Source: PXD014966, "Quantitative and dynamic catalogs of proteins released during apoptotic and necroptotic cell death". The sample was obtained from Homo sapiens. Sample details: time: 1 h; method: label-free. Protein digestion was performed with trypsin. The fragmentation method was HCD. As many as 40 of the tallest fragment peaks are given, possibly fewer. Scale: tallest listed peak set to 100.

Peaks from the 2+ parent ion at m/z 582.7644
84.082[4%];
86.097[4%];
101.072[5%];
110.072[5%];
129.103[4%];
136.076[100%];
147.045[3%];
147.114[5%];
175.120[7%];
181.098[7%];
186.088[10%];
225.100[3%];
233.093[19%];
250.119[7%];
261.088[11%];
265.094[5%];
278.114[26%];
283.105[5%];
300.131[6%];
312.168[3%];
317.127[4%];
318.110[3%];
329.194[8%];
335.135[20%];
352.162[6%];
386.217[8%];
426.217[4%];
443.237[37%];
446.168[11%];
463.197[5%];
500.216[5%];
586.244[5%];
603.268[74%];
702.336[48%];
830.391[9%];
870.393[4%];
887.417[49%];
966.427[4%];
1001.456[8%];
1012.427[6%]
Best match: YNGQVC[+57.0215]GGPGR
Assignment confidence: almost certain, 99%
Modifications: carbamidomethylation on C6; Elemental formula: C47H73N17O16S; Calculated mass: 1163.5142 Da; Precursor mass error: +0.0 ppm; Intensity explained: 84%; Bond coverage: 9 of 10; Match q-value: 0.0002; From protein: Integrin beta-2 (ITGB2, P05107); Residues: 544-554; Protein's organism: Homo sapiens
Fragment assignments: 101.072 Q immonium, 136.076 Y immonium, 175.120 y1, 186.088 int. GQ, 250.119 a2, 261.088 b2-NH3, 278.114 b2, 300.131 int. NGQ, 312.168 y3-NH3, 317.127 b3-H2O, 318.110 b3-NH3, 329.194 y3, 335.135 b3, 386.217 y4, 443.237 y5, 446.168 b4-NH3, 463.197 b4, 586.244 y6-NH3, 603.268 y6, 702.336 y7, 830.391 y8, 870.393 y9-NH3, 887.417 y9, 1001.456 y10